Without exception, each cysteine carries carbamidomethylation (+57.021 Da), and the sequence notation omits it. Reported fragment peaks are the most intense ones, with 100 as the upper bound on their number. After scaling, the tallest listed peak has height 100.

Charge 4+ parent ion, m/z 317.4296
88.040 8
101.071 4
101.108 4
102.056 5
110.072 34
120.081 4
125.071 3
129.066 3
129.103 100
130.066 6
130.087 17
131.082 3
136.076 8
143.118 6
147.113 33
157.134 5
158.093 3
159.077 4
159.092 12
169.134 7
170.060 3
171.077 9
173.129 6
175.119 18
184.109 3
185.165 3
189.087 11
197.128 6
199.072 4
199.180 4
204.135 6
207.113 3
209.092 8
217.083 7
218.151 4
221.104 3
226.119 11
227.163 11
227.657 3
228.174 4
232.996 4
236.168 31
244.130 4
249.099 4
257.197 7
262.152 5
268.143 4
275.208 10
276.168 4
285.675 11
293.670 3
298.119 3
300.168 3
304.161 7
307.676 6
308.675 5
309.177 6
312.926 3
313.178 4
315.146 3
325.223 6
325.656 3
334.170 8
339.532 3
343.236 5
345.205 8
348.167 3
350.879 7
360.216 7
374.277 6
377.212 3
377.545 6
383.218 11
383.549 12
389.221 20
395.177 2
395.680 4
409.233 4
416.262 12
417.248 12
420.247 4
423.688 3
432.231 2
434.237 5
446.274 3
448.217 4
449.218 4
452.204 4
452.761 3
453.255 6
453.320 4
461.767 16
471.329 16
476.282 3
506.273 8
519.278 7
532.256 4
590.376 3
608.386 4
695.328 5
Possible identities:
- TDKWQHPVKK (confidence 99%)
Mods: none
Formula: C58H91N17O15
Error: +1.0 ppm
Explained intensity: 50%
Bonds covered: 8 of 9
Source protein: RNA polymerase II-associated protein 1 (PAF1, P38351)
Measured neutral mass: 1265.689 Da
Stretches of unproven order: W4-Q5
Interpreted peaks:
* 129.103 = y1-18
* 110.072 = imm H
* 147.113 = y1
* 236.168 = y4^2
* 389.221 = y9^3
* 130.087 = y1-17
* 471.329 = y4
* 461.767 = y7^2
* 159.092 = imm W
* 189.087 = a2
* 275.208 = y2
* 88.040 = imm D
* 350.879 = y8^3
* 217.083 = b2
* 257.197 = y2-18
* 360.216 = y6-17^2
* 453.255 = y7-17^2
* 325.223 = internal PVK
* 374.277 = y3
* 452.204 = internal WQH
* 101.071 = imm Q
* 101.108 = imm K
* 313.178 = precursor-18^4 isotope
* 453.320 = y4-18
* 199.072 = b2-18
* 608.386 = y5
* 227.657 = y4-17^2
* 312.926 = precursor-18^4

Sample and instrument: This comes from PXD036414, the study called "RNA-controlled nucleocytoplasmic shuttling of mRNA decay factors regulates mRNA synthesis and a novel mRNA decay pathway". The sample analysed here came from Saccharomyces cerevisiae. Recorded for this sample: treatment: anti-FLAG pull-down (bait Xrn1-FLAG); extract: SDS-PAGE in-gel tryptic digest. Peptides were produced with trypsin as the protease. The spectra come from Q Exactive, and fragmentation was by HCD.